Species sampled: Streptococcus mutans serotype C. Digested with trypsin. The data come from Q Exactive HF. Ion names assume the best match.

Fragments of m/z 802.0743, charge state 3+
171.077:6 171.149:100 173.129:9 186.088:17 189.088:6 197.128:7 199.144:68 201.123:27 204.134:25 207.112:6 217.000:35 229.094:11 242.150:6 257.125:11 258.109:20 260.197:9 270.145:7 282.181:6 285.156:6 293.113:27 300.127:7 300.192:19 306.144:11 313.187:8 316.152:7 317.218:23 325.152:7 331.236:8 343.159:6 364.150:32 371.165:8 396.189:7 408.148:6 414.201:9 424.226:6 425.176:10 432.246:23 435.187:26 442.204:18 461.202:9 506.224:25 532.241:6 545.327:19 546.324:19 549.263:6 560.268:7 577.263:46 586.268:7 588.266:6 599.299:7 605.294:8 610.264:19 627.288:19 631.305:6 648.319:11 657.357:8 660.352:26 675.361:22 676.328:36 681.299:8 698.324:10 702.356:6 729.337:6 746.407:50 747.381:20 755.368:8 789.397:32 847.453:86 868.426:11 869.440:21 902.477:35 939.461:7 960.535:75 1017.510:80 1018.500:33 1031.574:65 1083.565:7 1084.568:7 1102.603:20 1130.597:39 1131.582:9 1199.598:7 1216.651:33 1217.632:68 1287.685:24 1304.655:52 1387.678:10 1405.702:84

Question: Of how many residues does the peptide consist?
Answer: 25 amino acid residues.

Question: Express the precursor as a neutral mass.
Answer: It comes to 2403.201 Da, via (m/z − 1.00728) × 3.

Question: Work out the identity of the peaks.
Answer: 260.197 -> y2, 331.236 -> y3, 546.324 -> y5, 675.361 -> y6, 746.407 -> y7, 847.453 -> y8, 424.226 -> y8^2, 960.535 -> y9, 1031.574 -> y10, 1102.603 -> y11, 1216.651 -> y12, 1287.685 -> y13, 1131.582 -> y23^2, 306.144 -> b3, 435.187 -> b4, 506.224 -> b5, 577.263 -> b6, 676.328 -> b7, 657.357 -> y6-18, 549.263 -> a6, 242.150 -> internal AAV, 257.125 -> internal AAN, 300.127 -> internal ANN, 313.187 -> internal AAVA, 364.150 -> internal AYE, 371.165 -> internal AANN

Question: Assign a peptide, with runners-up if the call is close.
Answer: AAYEAAVAANNAANAALTAENTAIK
Confidence: high
Looks chimeric with: VVTSSLDLEDLDLGK [z=2] - 199.144 -> b2, 204.134 -> y2, 300.192 -> b3, 317.218 -> y3, 432.246 -> y4, 545.327 -> y5, 660.352 -> y6, 789.397 -> y7, 902.477 -> y8, 1017.510 -> y9, 1130.597 -> y10, 1217.632 -> y11, 1304.655 -> y12, 1405.702 -> y13